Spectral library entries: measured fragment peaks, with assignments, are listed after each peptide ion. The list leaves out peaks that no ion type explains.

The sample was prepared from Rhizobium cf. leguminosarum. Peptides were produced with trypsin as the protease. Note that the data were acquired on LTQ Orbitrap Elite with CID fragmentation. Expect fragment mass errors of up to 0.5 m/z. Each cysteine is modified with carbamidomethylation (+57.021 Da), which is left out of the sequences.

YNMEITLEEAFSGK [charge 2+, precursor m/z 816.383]
[277.84,9] [b2]
[438.07,8] [y4]
[509.09,8] [y5]
[521.04,9] [b4-NH3]
[538.07,9] [b4]
[638.18,16] [y6]
[651.10,22] [b5]
[652.11,10] [b5 M+1]
[677.63,7] [y12^2+]
[734.13,11] [b6-H2O]
[752.19,7] [b6]
[767.20,38] [y7]
[768.19,16] [y7 M+1]
[807.27,8] [precursor-H2O^2+]
[848.18,7] [b7-NH3]
[865.23,11] [b7]
[880.33,23] [y8]
[981.35,100] [y9]
[982.36,51] [y9 M+1]
[1094.40,32] [y10]
[1095.42,17] [y10 M+1]
[1123.43,7] [b9]
[1194.33,8] [b10]
[1223.46,21] [y11]
[1224.40,13] [y11 M+1]
[1341.44,9] [b11]
[1354.49,14] [y12]
[1355.49,14] [y12 M+1]
Assignment confidence: confident

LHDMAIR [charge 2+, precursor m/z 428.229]
[223.01,7] [a2]
[251.00,59] [b2]
[359.10,3] [y3]
[366.14,7] [b3]
[371.53,71] [y6^2+]
[419.11,17] [precursor-H2O^2+]
[490.19,14] [y4]
[491.10,4] [y4 M+1]
[497.10,2] [b4]
[568.11,3] [b5]
[605.21,100] [y5]
[606.20,29] [y5 M+1]
[681.28,4] [b6]
Assignment confidence: confident

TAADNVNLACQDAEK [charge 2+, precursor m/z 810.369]
[462.03,10] [y4]
[554.06,10] [b6-H2O]
[555.03,19] [b6-NH3]
[572.09,21] [b6]
[590.09,13] [y5]
[669.11,9] [b7-NH3]
[724.24,22] [y13^2+]
[750.18,55] [y6]
[751.16,16] [y6 M+1]
[782.18,23] [b8-NH3]
[799.33,12] [b8]
[821.20,64] [y7]
[822.13,17] [y7 M+1]
[853.20,14] [b9-NH3]
[870.21,11] [b9]
[934.28,32] [y8]
[935.37,11] [y8 M+1]
[1031.35,8] [y9-NH3]
[1048.37,100] [y9]
[1049.31,40] [y9 M+1]
[1147.37,20] [y10]
[1261.53,10] [y11]
[1376.48,9] [y12]
Assignment confidence: confident

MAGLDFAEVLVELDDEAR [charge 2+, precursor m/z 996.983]
[605.17,22] [y5]
[718.22,39] [y6]
[719.22,12] [y6 M+1]
[835.21,23] [b8]
[847.33,100] [y7]
[848.34,43] [y7 M+1]
[895.82,13] [y16^2+]
[906.35,17] [a9]
[916.37,18] [b9-H2O]
[934.43,22] [b9]
[935.51,15] [b9 M+1]
[946.40,63] [y8]
[947.36,30] [y8 M+1]
[1047.45,48] [b10]
[1048.45,17] [b10 M+1]
[1059.46,68] [y9]
[1060.41,29] [y9 M+1]
[1146.55,43] [b11]
[1147.46,32] [b11 M+1]
[1158.55,42] [y10]
[1159.57,22] [y10 M+1]
[1275.62,15] [b12]
[1287.61,39] [y11]
[1288.56,24] [y11 M+1]
[1358.57,44] [y12]
[1359.73,22] [y12 M+1]
[1505.75,21] [y13]
[1620.72,27] [y14]
[1621.89,15] [y14 M+1]
Assignment confidence: confident